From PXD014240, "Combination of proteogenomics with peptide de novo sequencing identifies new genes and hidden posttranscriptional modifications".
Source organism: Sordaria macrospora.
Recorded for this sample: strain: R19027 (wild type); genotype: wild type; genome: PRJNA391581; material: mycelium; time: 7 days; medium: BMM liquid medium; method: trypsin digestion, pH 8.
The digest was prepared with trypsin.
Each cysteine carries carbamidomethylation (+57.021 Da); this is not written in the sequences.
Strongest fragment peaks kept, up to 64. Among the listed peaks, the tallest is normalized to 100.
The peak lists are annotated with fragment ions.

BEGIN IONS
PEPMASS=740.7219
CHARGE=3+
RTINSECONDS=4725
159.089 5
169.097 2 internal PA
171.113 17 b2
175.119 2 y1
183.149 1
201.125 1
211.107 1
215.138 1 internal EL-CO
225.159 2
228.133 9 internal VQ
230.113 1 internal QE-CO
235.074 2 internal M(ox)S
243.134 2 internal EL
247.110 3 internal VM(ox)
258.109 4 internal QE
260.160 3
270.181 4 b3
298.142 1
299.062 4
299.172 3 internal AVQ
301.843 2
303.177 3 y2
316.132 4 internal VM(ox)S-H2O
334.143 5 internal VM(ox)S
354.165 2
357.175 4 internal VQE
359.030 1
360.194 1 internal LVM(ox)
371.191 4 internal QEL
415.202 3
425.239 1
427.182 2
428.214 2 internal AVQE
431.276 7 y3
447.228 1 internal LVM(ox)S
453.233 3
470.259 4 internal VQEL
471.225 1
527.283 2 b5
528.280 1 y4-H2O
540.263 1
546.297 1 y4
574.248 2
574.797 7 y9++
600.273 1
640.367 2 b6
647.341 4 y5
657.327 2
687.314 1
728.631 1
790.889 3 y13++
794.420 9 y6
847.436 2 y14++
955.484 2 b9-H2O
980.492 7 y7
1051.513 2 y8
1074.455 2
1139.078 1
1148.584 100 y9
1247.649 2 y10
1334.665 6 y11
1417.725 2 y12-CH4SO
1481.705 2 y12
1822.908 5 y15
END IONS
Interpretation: VAVQELVM(ox)SVPAWFTDKQR [99%]
Chemical formula: C100H158N26O29S; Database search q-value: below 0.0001; Source protein: Heat shock protein Hsp88 (SMACR_01721, A0A8S8ZYJ1); Protein positions: 134-152; Observed mass: 2219.144 Da; Stretches of unproven order: V1-A2